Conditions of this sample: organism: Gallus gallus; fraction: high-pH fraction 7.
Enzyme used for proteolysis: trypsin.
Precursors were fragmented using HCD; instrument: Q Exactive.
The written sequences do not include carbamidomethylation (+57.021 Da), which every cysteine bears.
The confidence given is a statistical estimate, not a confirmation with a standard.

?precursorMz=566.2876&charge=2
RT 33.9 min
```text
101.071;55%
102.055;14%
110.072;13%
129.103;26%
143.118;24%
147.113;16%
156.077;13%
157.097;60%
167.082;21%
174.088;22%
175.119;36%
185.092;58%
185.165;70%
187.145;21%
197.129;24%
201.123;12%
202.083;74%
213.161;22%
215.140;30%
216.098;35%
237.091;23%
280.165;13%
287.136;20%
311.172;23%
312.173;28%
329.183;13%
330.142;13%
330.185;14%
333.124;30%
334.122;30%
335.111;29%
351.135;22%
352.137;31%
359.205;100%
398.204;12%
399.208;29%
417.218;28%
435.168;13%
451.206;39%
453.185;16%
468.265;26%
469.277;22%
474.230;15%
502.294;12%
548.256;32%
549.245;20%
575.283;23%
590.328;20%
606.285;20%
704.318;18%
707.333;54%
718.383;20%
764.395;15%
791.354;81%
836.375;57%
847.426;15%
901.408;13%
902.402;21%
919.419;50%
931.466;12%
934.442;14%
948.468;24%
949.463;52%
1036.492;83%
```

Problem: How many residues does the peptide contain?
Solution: 10 residues.

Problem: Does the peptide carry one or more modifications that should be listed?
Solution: No, nothing to report.

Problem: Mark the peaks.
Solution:
mz,ion
101.071,Imm-Q
102.055,Imm-E
175.119,y1
185.165,a2
213.161,b2
311.172,internal-LQS-H2O
329.183,internal-LQS
359.205,y3
451.206,y8-H2O^2+
474.230,y4
575.283,y5
704.318,y6
791.354,y7
901.408,y8-H2O
902.402,y8-NH3
919.419,y8

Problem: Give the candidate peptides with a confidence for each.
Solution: VLQSETDPSR 99%

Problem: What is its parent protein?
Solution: 2',5'-phosphodiesterase 12 (PDE12, A0A8V1A6Z8, Gallus gallus), residues 414 to 423.

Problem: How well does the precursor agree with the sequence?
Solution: Since the calculated m/z is 566.2857, the error works out to +3.4 ppm.

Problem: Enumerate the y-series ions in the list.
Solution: y1, y3, y4, y5, y6, y7 and y8.